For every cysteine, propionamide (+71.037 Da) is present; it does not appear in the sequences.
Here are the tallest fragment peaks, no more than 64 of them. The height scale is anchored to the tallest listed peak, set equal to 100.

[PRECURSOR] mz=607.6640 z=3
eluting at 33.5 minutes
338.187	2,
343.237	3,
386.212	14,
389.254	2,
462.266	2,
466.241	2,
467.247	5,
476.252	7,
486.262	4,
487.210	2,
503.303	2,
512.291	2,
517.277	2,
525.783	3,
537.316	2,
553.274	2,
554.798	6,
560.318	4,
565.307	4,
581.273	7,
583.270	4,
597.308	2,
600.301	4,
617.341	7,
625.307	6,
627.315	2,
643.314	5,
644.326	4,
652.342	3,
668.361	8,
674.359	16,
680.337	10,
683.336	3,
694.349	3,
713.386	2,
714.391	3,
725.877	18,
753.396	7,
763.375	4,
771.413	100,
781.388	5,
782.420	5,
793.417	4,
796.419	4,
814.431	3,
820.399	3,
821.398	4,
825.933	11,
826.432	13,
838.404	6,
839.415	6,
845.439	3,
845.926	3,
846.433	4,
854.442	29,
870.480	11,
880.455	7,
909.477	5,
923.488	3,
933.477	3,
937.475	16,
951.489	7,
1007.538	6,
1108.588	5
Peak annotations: 389.254 is y2; 503.303 is y3; 560.318 is y4; 617.341 is y5; 674.359 is y6; 771.413 is y7; 386.212 is y7++; 870.480 is y8; 1007.538 is y9; 1108.588 is y10; 554.798 is y10++; 668.361 is y12++; 725.877 is y13++; 782.420 is y14++; 825.933 is y15++; 854.442 is y16++; 486.262 is b5; 600.301 is b6; 713.386 is b7; 814.431 is b8; 951.489 is b9; 476.252 is b9++; 525.783 is b10++; 845.439 is y16-H2O++; 845.926 is y16-NH3++; 583.270 is b6-NH3; 796.419 is b8-H2O; 933.477 is b9-H2O; 467.247 is b9-H2O++; 517.277 is b10-NH3++; 565.307 is b11-H2O++; 466.241 is internal NITH; 625.307 is internal PGGGNK[GG]; 826.432 is y15++ isotope; 846.433 is y16-NH3++ isotope
Assignment: IGSLDNITHVPGGGNK[GG]K
Conf.: fairly confident
Modified residues: a diglycine remnant of ubiquitin on K16
Formula: C77H129N25O26
Error: +8.8 ppm
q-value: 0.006
Source protein: Microtubule-associated protein tau (MAPT, P10636)
Protein positions: 671-687
Protein's organism: Homo sapiens
Measured neutral mass: 1819.970 Da

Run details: Source organism: Homo sapiens. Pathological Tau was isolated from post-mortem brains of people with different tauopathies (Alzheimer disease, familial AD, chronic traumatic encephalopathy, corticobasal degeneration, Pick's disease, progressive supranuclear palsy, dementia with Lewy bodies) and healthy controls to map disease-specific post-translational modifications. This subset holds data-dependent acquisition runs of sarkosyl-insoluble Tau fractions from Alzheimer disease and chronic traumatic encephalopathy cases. Sample conditions: material: cerebral cortex; clinical group: Alzheimer disease; extract: sarkosyl-insoluble fraction. Proteins were cut into peptides with trypsin. Data were collected on timsTOF Pro.